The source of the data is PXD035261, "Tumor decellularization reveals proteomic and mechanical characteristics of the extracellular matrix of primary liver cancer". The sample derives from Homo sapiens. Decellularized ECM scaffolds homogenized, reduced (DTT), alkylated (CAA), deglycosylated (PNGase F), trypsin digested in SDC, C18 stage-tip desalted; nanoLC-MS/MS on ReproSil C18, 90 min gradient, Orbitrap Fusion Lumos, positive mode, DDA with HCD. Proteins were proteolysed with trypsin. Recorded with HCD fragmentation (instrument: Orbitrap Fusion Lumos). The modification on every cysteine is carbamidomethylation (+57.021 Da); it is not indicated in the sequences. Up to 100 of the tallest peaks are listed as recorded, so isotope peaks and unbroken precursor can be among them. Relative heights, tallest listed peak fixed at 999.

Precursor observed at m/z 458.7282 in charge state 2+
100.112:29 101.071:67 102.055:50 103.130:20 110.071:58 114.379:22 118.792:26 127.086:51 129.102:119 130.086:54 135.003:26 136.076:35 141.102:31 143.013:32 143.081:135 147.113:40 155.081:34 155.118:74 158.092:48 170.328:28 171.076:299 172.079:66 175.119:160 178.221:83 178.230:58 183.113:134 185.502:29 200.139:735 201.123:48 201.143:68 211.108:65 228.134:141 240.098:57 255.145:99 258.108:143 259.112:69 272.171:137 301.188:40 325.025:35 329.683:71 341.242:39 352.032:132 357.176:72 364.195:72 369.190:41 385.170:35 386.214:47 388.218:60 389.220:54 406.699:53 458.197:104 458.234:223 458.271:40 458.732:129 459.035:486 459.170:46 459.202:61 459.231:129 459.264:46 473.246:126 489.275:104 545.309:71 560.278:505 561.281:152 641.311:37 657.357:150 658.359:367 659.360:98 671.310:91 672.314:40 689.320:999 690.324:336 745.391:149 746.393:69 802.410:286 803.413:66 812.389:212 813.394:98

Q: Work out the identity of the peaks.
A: y6 689.32 | a2 200.14 | y5 560.28 | y6 iso1 690.32 | y7 802.41 | y1 175.12 | y5 iso1 561.28 | b2 228.13 | y2 272.17 | y4 473.25 | y2-NH3 255.15 | y6-H2O 671.31 | b3 357.18 | a2 iso1 201.14 | y7 iso1 803.41 | b2-NH3 211.11 | imm E 102.06 | y1-NH3 158.09 | y3 386.21 | y3-NH3 369.19 | y6-H2O iso1 672.31

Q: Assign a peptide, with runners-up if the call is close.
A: NLESSNPR
Estimated probability: 99%

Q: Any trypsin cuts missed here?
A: No missed sites.

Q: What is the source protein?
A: Laminin subunit gamma-1 (LAMC1, P11047), residues 483 to 490.

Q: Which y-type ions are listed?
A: y1, y2, y3, y4, y5, y6 and y7.